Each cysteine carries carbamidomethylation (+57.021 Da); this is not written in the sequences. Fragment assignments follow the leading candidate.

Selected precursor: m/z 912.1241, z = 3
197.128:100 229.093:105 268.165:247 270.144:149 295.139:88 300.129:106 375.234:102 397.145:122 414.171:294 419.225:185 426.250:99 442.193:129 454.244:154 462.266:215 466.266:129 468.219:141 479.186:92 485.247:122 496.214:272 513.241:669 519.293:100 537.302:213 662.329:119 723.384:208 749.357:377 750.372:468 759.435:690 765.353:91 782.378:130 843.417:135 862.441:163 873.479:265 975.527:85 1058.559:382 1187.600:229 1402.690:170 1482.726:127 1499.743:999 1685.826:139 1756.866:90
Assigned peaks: 197.128 [int. VP], 229.093 [int. NN], 268.165 [int. VPA], 270.144 [int. PAT], 300.129 [b3], 375.234 [y3], 397.145 [b4-NH3], 414.171 [b4], 442.193 [int. PSQE], 454.244 [int. PVAW], 462.266 [y4], 466.266 [int. PATPV], 485.247 [a5], 496.214 [b5-NH3], 513.241 [b5], 537.302 [int. PATPVA], 750.372 [y14++], 759.435 [y7], 765.353 [b8-NH3], 782.378 [b8], 843.417 [y15++], 873.479 [y8], 1058.559 [y10], 1187.600 [y11], 1402.690 [y13], 1482.726 [y14-NH3], 1499.743 [y14], 1685.826 [y15], 1756.866 [y16]
Call: NANNVPATPVAWPSQEGQNPSLSSIR
Certainty: confident
Runners-up: none
Modified residues: none
Precursor error: +1.2 ppm
Bond coverage: 14 of 25
Neutral mass: 2733.350 Da
Specificity: one end was not made by the enzyme

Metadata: Sample conditions: material: liver. Digestion: trypsin. Note that fragmentation was by HCD.